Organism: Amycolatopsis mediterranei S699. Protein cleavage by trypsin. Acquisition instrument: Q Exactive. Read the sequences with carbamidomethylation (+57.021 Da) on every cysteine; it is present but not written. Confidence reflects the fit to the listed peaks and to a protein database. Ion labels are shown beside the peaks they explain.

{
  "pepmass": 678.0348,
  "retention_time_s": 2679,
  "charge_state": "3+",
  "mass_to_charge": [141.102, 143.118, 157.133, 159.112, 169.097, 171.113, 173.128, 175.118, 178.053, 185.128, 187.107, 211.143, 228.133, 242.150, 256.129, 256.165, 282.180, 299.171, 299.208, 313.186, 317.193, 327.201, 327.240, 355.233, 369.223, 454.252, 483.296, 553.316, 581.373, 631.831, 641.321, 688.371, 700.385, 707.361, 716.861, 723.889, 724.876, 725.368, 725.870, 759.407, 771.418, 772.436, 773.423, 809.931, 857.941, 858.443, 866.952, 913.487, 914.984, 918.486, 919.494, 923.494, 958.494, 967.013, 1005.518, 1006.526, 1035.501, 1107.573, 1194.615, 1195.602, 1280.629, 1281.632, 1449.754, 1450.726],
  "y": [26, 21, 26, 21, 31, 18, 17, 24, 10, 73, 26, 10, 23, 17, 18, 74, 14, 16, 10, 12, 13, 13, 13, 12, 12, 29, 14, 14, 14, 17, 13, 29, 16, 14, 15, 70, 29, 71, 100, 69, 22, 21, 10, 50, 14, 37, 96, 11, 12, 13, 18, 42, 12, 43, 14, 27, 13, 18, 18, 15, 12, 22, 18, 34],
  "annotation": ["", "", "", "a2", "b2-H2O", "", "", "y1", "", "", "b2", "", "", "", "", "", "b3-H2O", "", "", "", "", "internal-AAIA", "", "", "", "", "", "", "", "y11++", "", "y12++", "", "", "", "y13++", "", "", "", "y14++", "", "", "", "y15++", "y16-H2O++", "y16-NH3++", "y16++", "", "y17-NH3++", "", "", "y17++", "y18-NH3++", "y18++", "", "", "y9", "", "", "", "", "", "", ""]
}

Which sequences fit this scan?
VSINTAAIARPEFLSEASR
Estimated confidence: 0.99
Looks chimeric with: LAAVAGVPASSTSFAFVHAAR (3+, m/z 677.37): b2 185.128, b3 256.165, y3 317.193, b4 355.233, y4 454.252, b6 483.296, y6 700.385